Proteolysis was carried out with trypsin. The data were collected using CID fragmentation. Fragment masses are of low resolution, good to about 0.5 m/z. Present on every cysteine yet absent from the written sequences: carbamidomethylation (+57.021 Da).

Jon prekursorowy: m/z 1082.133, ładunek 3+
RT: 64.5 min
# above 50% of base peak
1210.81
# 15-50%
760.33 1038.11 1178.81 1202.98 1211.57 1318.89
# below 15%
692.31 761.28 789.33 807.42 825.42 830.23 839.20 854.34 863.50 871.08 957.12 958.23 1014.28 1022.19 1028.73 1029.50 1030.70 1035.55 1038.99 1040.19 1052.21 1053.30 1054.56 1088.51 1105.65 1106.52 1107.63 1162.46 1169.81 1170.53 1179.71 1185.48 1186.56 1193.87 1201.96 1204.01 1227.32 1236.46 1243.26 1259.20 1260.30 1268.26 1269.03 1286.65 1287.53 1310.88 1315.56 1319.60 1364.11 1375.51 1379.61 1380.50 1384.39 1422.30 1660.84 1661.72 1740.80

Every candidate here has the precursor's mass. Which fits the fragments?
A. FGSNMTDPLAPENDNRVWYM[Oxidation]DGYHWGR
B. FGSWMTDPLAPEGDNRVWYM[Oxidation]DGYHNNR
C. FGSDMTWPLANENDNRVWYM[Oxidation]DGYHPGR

Answer: B

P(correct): 99%
Matched peaks:
mz,ion
1210.81,y20++
760.33,y6+
1318.89,y22++
1268.26,y21++
1384.39,y23++
871.08,y13++
1201.96,y20-H2O++ or y20-NH3++
957.12,y15++
1106.52,b10+
1105.65,y18++
761.28,y6+ iso1
825.42,b7+
1107.63,b10+ iso1
1740.80,y13+
692.31,b6-H2O+
1243.26,b21++